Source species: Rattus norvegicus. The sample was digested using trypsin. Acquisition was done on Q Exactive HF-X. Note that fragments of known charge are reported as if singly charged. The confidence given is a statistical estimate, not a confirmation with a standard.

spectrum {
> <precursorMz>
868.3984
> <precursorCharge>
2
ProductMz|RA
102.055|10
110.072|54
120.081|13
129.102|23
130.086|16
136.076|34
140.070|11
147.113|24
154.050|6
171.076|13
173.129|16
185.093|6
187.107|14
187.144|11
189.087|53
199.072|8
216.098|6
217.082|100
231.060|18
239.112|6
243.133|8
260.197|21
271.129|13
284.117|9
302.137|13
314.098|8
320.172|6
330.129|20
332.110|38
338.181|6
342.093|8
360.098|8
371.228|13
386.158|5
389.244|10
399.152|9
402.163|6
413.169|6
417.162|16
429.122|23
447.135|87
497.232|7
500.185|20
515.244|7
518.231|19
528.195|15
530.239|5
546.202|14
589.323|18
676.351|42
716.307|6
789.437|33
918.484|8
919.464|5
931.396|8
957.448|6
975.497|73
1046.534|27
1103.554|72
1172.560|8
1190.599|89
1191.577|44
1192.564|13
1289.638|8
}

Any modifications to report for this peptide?
None.

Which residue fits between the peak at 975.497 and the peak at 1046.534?
Observed difference: 71.037. Matching residue: alanine (A). Residue mass: 71.037.

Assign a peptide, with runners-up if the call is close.
- SEDDVSGAGELSAEELK, 99%

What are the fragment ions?
102.055 [imm. E]; 129.102 [y1-H2O]; 130.086 [y1-NH3]; 147.113 [y1]; 187.107 [internal VS]; 189.087 [a2]; 199.072 [b2-H2O]; 216.098 [internal SGA]; 217.082 [b2]; 231.060 [internal DD]; 243.133 [internal EL]; 260.197 [y2]; 302.137 [internal DVS]; 314.098 [b3-H2O]; 330.129 [internal DDV]; 332.110 [b3]; 371.228 [y3-H2O]; 389.244 [y3]; 417.162 [internal DDVS]; 429.122 [b4-H2O]; 447.135 [b4]; 528.195 [b5-H2O]; 546.202 [b5]; 589.323 [y5]; 676.351 [y6]; 789.437 [y7]; 918.484 [y8]; 975.497 [y9]; 1046.534 [y10]; 1103.554 [y11]; 1172.560 [y12-H2O]; 1190.599 [y12]; 1289.638 [y13]

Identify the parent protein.
DNA replication licensing factor MCM7 (Mcm7, A6KSS8), residues 309 to 325.